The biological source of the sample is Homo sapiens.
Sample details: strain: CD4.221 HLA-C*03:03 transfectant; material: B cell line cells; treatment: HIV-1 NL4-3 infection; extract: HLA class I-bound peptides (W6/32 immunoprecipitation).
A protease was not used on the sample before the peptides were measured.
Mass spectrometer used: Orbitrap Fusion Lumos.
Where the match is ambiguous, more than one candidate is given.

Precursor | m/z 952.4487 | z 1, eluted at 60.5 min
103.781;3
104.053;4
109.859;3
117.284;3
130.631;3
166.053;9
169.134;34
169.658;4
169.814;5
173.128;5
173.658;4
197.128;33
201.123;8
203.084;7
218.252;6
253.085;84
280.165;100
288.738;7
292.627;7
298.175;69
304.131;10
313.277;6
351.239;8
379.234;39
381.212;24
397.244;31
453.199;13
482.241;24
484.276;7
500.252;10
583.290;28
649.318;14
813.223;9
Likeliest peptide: MATPVTVSM[+15.9949]
Posterior probability: 99%
Chemical formula: C39H69N9O14S2 | Theoretical neutral mass: 951.4405 Da | Bonds covered: 5 of 8 | From protein: Histone deacetylase complex subunit SAP130 (SAP130, Q9H0E3) | Location: 690-698 | Protein's organism: Homo sapiens | Precursor neutral mass: 951.441 Da
Fragment assignments:
280.17: int TPV-H2O
253.09: y2
298.18: int TPV
397.24: int PVTV
583.29: b6-H2O
482.24: b5-H2O
649.32: y6
453.20: y4
304.13: b3
500.25: b5
166.05: y1
484.28: int PVTVS
203.08: b2
104.05: Imm-M